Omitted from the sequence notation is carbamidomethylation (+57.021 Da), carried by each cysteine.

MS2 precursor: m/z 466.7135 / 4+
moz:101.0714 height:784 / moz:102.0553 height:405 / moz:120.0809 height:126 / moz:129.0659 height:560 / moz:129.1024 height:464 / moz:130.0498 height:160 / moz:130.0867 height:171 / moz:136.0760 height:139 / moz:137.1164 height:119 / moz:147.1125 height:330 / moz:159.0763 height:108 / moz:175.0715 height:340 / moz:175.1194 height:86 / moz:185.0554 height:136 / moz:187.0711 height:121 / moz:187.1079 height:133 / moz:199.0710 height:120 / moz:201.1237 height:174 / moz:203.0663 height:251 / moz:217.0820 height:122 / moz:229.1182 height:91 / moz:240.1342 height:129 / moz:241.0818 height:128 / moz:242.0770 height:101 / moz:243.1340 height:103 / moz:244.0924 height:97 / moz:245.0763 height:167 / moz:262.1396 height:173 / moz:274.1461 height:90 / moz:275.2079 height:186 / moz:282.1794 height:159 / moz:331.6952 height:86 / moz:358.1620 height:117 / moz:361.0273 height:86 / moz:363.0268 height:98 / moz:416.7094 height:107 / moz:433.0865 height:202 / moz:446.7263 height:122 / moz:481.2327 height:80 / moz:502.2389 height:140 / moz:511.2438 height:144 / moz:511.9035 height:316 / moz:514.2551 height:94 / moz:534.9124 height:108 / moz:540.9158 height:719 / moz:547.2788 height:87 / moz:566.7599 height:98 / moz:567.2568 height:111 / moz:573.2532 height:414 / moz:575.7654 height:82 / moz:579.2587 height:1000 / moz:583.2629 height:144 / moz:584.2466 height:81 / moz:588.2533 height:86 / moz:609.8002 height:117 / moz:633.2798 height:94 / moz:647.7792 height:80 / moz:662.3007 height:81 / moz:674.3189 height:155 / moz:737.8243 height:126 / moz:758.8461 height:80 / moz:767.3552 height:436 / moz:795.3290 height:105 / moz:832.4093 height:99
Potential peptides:
1. GADSGEEKEEGIN[Deamidated]REDK, probability 0.99
PTMs: deamidation on N13 | Chemical formula: C73H118N22O35 | Calculated monoisotopic mass: 1862.8130 Da | Matched intensity: 65% | Backbone bonds with an ion: 11 of 16 | Protein's organism: Homo sapiens | Order taken from the database: G1-A2, G5-E6, K8-E9, G11-I12, R14-E15
Fragment assignments: [(101.0714, "a(2)"), (102.0553, "imm E"), (129.0659, "b(2)"), (129.1024, "y(1)-H2O"), (130.0867, "y(1)-NH3"), (147.1125, "y(1)"), (159.0763, "int(AD-CO)"), (175.0715, "int(DS-CO)"), (185.0554, "int(DS-H2O)"), (187.0711, "int(AD)"), (201.1237, "int(IN[Deamidated]-CO)"), (203.0663, "int(DS)"), (217.0820, "int(ED-CO)"), (229.1182, "int(IN[Deamidated])"), (244.0924, "b(3)"), (245.0763, "int(ED)"), (262.1396, "y(2)"), (274.1461, "y(4)++"), (416.7094, "y(7)++"), (481.2327, "y(8)++"), (511.9035, "y(13)+++"), (540.9158, "y(14)+++"), (547.2788, "y(4)"), (579.2587, "y(15)+++"), (609.8002, "y(10)++"), (662.3007, "y(5)"), (674.3189, "y(11)++"), (758.8461, "y(13)-NH3++"), (767.3552, "y(13)++"), (832.4093, "y(7)")]

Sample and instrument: The sample under study is from Homo sapiens. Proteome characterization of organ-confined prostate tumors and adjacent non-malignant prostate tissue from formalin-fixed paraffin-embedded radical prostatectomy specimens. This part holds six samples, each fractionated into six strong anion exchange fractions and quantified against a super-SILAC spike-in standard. Recorded for this sample: material: prostate tissue, FFPE radical prostatectomy; extract: whole cell protein extract, FASP digest; method: super-SILAC spike-in, SAX fractionation, Q Exactive. The protease used was trypsin. Fragmentation type: HCD.